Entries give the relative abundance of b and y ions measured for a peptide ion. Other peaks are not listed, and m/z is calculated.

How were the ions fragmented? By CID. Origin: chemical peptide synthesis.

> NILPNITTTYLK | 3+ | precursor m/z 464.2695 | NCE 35
BEGIN PEAKS
147.1128=0.053 y1
212.1337=0.025 y3(2+)
228.1343=1.000 b2
260.1969=0.079 y2
313.1814=0.101 y5(2+)
341.2183=0.156 b3
363.7053=0.467 y6(2+)
420.2473=0.075 y7(2+)
423.2602=0.054 y3
438.2711=0.074 b4
477.2687=0.032 y8(2+)
524.3079=0.111 y4
525.7951=0.120 y9(2+)
552.3140=0.413 b5
582.3372=0.628 y10(2+)
625.3555=0.538 y5
638.8792=0.027 y11(2+)
665.3981=0.334 b6
726.4033=0.343 y6
766.4457=0.019 b7
839.4873=0.013 y7
867.4935=0.020 b8
953.5302=0.003 y8
968.5411=0.003 b9
1131.6045=0.008 b10
END PEAKS

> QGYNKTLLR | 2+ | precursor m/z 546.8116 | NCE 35
BEGIN PEAKS
175.1190=0.244 y1
186.0873=0.014 b2
288.2030=0.193 y2
296.1479=0.003 b5(2+)
315.7185=0.020 y5(2+)
346.6718=0.022 b6(2+)
349.1506=0.077 b3
372.7400=0.082 y6(2+)
401.2871=0.382 y3
403.2138=0.032 b7(2+)
454.2716=0.211 y7(2+)
463.1936=0.061 b4
482.7823=0.437 y8(2+)
502.3347=1.000 y4
591.2885=0.036 b5
630.4297=0.348 y5
692.3362=0.015 b6
744.4727=0.323 y6
805.4203=0.031 b7
907.5359=0.220 y7
918.5043=0.152 b8
964.5574=0.045 y8
END PEAKS

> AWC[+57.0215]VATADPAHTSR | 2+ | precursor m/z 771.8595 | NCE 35
BEGIN PEAKS
258.1237=0.058 b2
262.1510=0.020 y2
363.1987=0.072 y3
392.1908=0.053 y7(2+)
418.1544=0.218 b3
427.7094=0.029 y8(2+)
478.2332=0.045 y9(2+)
500.2576=0.140 y4
517.2228=0.065 b4
563.2860=0.033 y11(2+)
571.2947=0.050 y5
588.2599=0.145 b5
590.7639=0.039 b11(2+)
641.2877=0.047 b12(2+)
643.3013=0.622 y12(2+)
668.3475=1.000 y6
689.3076=0.097 b6
736.3410=0.240 y13(2+)
760.3447=0.081 b7
783.3744=0.266 y7
854.4115=0.241 y8
875.3716=0.144 b8
955.4592=0.446 y9
972.4244=0.020 b9
1026.4963=0.499 y10
1043.4615=0.045 b10
1125.5647=0.280 y11
1180.5204=0.068 b11
1281.5681=0.082 b12
1285.5953=0.065 y12
1368.6001=0.048 b13
END PEAKS

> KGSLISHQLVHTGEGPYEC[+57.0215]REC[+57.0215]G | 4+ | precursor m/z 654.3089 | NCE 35
BEGIN PEAKS
186.1237=0.002 b2
236.0699=0.083 y2
241.8098=0.015 b7(3+)
250.1656=0.019 b5(2+)
261.1105=0.023 y4(2+)
273.1557=0.012 b3
322.1907=0.006 b9(3+)
341.1258=0.115 y5(2+)
355.2135=0.019 b10(3+)
362.2110=0.077 b7(2+)
365.1125=0.032 y3
386.2398=0.027 b4
405.6471=0.055 y6(2+)
426.2403=0.179 b8(2+)
434.5823=0.017 b12(3+)
453.5895=0.031 b13(3+)
482.7823=0.098 b9(2+)
487.1787=0.067 y7(2+)
496.6037=0.229 b14(3+)
499.3239=0.075 b5
515.6108=0.490 b15(3+)
517.8699=0.051 y13(3+)
521.2137=0.442 y4
532.3166=0.100 b10(2+)
535.7051=0.493 y8(2+)
547.9617=0.599 b16(3+)
564.2159=0.309 y9(2+)
586.3559=0.038 b6
600.8460=0.426 b11(2+)
602.3162=0.409 b17(3+)
628.7372=0.593 y10(2+)
631.2736=0.344 y16(3+)
645.3304=0.594 b18(3+)
651.3699=0.002 b12(2+)
676.9599=0.033 y17(3+)
679.8806=0.045 b13(2+)
681.2443=0.685 y5
698.6740=0.061 b19(3+)
707.7717=0.133 y12(2+)
723.4148=0.103 b7
743.6652=0.046 y19(3+)
744.4019=0.447 b14(2+)
750.7076=0.201 b20(3+)
772.9126=1.000 b15(2+)
776.3012=0.064 y13(2+)
781.3599=0.056 y20(3+)
793.7219=0.756 b21(3+)
810.2869=0.724 y6
810.3706=0.724 y21(3+)
821.4390=0.076 b16(2+)
825.8354=0.068 y14(2+)
829.3777=0.542 y22(3+)
851.4734=0.120 b8
882.3774=0.165 y15(2+)
902.9706=0.459 b17(2+)
946.4067=0.105 y16(2+)
964.5574=0.021 b9
967.4919=0.177 b18(2+)
973.3502=0.185 y7
1014.9362=0.022 y17(2+)
1047.5073=0.041 b19(2+)
1058.4521=0.020 y18(2+)
1063.6259=0.053 b10
1070.4030=0.093 y8
1114.9943=0.021 y19(2+)
1125.5579=0.005 b20(2+)
1127.4244=0.075 y9
1171.5363=0.003 y20(2+)
1200.6848=0.007 b11
1256.4670=0.012 y10
1313.4885=0.010 y11
1414.5361=0.004 y12
END PEAKS

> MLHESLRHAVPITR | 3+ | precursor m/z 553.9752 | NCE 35
BEGIN PEAKS
175.1190=0.043 y1
195.1290=0.005 y3(2+)
243.6554=0.057 y4(2+)
245.1318=0.035 b2
256.1203=0.009 b4(2+)
276.1666=0.032 y2
293.1896=0.010 y5(2+)
299.6363=0.010 b5(2+)
356.1783=0.016 b6(2+)
382.1907=0.121 b3
389.2507=0.024 y3
397.2376=0.081 y7(2+)
434.2289=0.064 b7(2+)
486.3035=0.532 y4
502.7584=0.076 b8(2+)
511.2333=0.077 b4
531.8302=0.127 y9(2+)
538.2769=0.454 b9(2+)
575.3462=0.325 y10(2+)
585.3719=0.124 y5
587.8111=0.421 b10(2+)
598.2654=0.024 b5
636.3375=0.045 b11(2+)
639.8675=0.687 y11(2+)
656.4090=0.087 y6
692.8795=0.054 b12(2+)
708.3969=1.000 y12(2+)
711.3494=0.051 b6
743.4034=0.047 b13(2+)
793.4679=0.071 y7
867.4506=0.038 b7
949.5690=0.003 y8
1004.5095=0.011 b8
1075.5465=0.002 b9
1174.6150=0.011 b10
END PEAKS